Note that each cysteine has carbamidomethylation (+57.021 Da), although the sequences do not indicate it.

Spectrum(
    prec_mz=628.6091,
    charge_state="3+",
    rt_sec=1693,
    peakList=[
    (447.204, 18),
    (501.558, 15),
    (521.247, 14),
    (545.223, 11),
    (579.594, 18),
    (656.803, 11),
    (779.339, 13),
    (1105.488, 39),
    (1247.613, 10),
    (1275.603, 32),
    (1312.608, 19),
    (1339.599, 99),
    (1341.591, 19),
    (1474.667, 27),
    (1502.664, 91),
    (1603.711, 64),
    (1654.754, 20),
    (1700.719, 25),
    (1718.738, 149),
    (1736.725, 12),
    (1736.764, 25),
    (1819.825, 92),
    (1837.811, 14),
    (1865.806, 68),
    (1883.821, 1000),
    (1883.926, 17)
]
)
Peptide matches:
1. REEIRCM(+15.99)NPHYTDF: fairly confident, 85%
Mods: oxidation on M7
Formula: C79H118N24O26S2
Theoretical neutral mass: 1882.8091 Da
Precursor mass error: -1.9 ppm
Share of listed intensity explained: 81%
Precursor neutral mass: 1882.805 Da
Peak assignments: 545.223 = y4 | 779.339 = y6 | 1105.488 = b8 | 1275.603 = b10-CH4SO | 1339.599 = b10 | 1474.667 = a11 | 1502.664 = b11 | 1603.711 = b12 | 1700.719 = b13-H2O | 1718.738 = b13 | 1883.821 = p

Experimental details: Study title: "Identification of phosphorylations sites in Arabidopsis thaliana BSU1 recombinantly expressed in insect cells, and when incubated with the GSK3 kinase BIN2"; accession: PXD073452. The analysed material came from Arabidopsis thaliana. Protease: chymotrypsin.